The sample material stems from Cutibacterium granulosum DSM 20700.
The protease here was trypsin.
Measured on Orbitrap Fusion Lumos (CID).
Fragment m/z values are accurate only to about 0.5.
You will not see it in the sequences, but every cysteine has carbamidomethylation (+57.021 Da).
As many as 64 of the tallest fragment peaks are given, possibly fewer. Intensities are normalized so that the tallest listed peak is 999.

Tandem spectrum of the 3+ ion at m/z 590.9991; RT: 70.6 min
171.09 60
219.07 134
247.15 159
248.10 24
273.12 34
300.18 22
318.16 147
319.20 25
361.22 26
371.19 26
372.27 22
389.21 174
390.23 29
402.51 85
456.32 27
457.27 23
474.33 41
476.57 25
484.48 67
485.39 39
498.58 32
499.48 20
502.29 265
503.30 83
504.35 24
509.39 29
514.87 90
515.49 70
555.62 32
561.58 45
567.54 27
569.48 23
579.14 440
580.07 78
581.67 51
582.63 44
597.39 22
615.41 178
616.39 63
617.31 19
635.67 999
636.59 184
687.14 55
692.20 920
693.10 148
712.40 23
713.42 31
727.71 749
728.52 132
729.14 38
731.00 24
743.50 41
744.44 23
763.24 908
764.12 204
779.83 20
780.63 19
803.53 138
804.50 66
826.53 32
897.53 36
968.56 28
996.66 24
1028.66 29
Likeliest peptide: DMAALLKPQPAFDIIK
How sure: 99%
Modifications: none
Formula: C82H135N19O22S
Theoretical neutral mass: 1769.9750 Da
Precursor error: +0.3 ppm
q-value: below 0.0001
Source protein: Oxaloacetate decarboxylase (H641_04583, U1FCV3)
Residues: 177-192
Taxon: Cutibacterium granulosum
Peaks accounted for: 219.07: a2, 247.15: b2, 300.18: b3-H2O, 318.16: b3, 361.22: a4, 371.19: b4-H2O, 389.21: b4, 390.23: b4 M+1, 402.51: y7 2+, 474.33: a5, 502.29: b5, 503.30: b5 M+1, 514.87: y9 2+, 579.14: y10 2+, 597.39: b6-H2O, 615.41: b6, 616.39: b6 M+1, 635.67: y11 2+, 692.20: y12 2+, 727.71: y13 2+, 743.50: b7, 744.44: b7 M+1, 763.24: y14 2+, 803.53: y7, 804.50: y7 M+1, 968.56: b9, 1028.66: y9